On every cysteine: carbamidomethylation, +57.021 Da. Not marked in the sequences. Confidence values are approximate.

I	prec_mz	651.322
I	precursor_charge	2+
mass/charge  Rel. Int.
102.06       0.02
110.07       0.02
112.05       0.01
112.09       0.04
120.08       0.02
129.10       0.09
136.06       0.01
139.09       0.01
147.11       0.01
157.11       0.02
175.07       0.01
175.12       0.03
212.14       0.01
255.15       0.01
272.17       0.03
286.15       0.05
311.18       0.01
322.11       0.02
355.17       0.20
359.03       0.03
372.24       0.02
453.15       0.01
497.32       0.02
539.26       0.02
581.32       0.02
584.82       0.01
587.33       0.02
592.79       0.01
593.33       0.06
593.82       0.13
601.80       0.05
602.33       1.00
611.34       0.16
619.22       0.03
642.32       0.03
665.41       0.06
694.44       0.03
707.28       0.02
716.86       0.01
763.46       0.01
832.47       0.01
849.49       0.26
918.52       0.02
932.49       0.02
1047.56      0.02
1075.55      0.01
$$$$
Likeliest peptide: no peptide assigned

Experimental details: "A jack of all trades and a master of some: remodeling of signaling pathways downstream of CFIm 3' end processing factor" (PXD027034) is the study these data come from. The biological source of the sample is Homo sapiens. Recorded for this sample: material: cultured cells (cell line). Source instrument: Q Exactive HF.